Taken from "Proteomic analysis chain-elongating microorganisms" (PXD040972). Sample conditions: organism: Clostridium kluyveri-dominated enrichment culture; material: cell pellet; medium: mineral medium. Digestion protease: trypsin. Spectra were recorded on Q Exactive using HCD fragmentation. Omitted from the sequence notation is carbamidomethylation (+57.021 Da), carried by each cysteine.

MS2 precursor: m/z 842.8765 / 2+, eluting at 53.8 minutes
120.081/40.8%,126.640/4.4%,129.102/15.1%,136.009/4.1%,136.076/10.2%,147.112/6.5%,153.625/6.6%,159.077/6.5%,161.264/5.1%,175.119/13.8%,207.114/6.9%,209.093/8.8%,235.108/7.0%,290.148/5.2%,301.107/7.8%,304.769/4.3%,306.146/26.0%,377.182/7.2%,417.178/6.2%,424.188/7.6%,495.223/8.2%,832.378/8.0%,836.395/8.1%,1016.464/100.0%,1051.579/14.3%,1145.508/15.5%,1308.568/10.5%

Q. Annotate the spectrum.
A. 175.119: y1 +R | 290.148: y2 +D | 832.378: y7 | 1016.464: y9 +PS | 1145.508: y10 +E | 1308.568: y11 +Y | 159.077: b2 +TG | 306.146: b3 +F | 377.182: b4 +A | 207.114: int AY-CO | 235.108: int AY | 120.081: immonium F | 136.076: immonium Y

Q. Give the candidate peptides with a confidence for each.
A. TGFAYEPSPTTNEDR
Assignment confidence: 99%

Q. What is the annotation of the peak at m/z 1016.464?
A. m/z 1016.464 = y9; the last 9 residues (PSPTTNEDR), charge 1+.

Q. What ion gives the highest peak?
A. m/z 1016.464 represents y9, namely the last 9 residues (PSPTTNEDR), charge 1+.

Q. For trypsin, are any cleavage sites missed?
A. None present.